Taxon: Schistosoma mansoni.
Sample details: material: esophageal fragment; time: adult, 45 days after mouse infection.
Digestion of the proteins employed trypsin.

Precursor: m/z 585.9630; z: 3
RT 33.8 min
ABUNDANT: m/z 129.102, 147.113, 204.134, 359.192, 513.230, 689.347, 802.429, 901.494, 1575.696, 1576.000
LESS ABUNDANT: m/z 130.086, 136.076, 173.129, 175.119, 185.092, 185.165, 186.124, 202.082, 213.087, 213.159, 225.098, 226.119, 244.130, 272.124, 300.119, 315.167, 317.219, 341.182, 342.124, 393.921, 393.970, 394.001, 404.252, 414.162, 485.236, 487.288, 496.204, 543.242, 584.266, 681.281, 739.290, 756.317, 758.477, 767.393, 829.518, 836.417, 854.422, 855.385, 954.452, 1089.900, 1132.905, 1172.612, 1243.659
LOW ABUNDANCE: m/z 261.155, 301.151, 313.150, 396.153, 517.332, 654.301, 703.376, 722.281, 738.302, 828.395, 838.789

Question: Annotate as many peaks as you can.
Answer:
| m/z | ion |
|---|---|
| 147.113 | y1 +K |
| 359.192 | y3 +PD |
| 487.288 | y4 +K |
| 689.347 | y6 +SD |
| 802.429 | y7 +L |
| 901.494 | y8 +V |
| 1172.612 | y11 +N(+0.98)GV |
| 1243.659 | y12 +A |
| 213.087 | b2 +PD |
| 300.119 | b3 +S |
| 414.162 | b4 +N |
| 513.230 | b5 +V |
| 584.266 | b6 +A |
| 756.317 | b8 +N(+0.98)G |
| 855.385 | b9 +V |
| 954.452 | b10 +V |
| 129.102 | y1-H2O |
| 130.086 | y1-NH3 |
| 244.130 | y2-H2O |
| 341.182 | y3-H2O |
| 396.153 | b4-H2O |
| 496.204 | b5-NH3 |
| 681.281 | b7-H2O |
| 738.302 | b8-H2O |
| 739.290 | b8-NH3 |
| 185.092 | a2 |
| 272.124 | a3 |
| 485.236 | a5 |
| 185.165 | int. VL-CO |
| 202.082 | int. SN |
| 213.159 | int. VL |
| 301.151 | int. SNV |

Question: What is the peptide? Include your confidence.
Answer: PDSNVAN(+0.98)GVVLSDKPDK [high]

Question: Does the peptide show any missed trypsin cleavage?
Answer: The peptide contains none.

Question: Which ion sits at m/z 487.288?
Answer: m/z 487.288 is y4: the last 4 residues (KPDK), charge 1+.